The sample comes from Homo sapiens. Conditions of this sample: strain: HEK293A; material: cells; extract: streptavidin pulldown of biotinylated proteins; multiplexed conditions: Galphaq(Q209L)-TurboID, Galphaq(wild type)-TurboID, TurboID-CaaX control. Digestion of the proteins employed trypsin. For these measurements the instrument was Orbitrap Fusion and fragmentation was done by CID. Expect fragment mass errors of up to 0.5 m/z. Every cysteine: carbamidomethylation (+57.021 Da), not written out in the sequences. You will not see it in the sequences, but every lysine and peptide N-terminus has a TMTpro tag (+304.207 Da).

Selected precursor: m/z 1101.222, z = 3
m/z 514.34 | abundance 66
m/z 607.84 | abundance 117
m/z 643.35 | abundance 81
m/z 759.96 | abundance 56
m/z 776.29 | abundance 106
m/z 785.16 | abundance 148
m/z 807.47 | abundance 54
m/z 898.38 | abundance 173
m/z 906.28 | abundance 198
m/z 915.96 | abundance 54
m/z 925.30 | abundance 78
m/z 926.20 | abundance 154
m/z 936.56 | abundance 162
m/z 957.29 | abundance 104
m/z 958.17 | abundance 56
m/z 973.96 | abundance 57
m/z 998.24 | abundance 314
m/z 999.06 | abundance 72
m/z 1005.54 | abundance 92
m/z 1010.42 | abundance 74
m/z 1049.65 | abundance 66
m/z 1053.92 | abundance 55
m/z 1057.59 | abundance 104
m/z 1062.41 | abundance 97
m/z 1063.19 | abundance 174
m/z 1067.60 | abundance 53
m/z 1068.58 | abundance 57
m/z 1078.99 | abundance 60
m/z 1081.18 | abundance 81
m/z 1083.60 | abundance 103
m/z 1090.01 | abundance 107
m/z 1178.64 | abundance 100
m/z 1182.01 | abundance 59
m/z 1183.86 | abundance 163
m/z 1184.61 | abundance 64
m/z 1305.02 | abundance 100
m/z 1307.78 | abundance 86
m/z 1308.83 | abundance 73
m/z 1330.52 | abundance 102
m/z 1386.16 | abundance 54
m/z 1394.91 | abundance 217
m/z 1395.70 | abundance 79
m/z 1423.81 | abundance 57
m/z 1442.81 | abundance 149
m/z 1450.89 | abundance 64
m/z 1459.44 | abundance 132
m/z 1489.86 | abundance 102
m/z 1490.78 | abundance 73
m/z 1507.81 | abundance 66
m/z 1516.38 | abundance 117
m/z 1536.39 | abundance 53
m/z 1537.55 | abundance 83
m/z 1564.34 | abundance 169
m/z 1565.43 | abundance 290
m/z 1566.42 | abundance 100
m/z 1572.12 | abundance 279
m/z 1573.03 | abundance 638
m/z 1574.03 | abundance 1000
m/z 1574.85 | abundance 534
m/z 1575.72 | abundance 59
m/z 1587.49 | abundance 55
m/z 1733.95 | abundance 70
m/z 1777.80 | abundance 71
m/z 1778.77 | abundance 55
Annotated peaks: 998.24 is y17²⁺, 1394.91 is b22²⁺, 898.38 is y15²⁺, 1564.34 is b25²⁺, 1183.86 is y20²⁺, 936.56 is b6, 785.16 is y13²⁺, 1459.44 is b23²⁺, 607.84 is y10²⁺, 1330.52 is b21²⁺, 1489.86 is b11-H2O, 1178.64 is b8, 1305.02 is y22²⁺, 1062.41 is y18²⁺, 1307.78 is b9, 643.35 is y5, 1308.83 is b9 iso1, 1777.80 is y15-NH3, 1733.95 is b13, 514.34 is y4, 1049.65 is b7, 1507.81 is b11, 1423.81 is y12-NH3, 1778.77 is y15-NH3 iso1, 807.47 is b5
Suggested sequence: NTSSLELEESLPEQPETGRQEEELPR
Match confidence: secure, 99%
Next best: none found
Share of listed intensity explained: 33%
Organism: Homo sapiens
Neutral mass: 3300.644 Da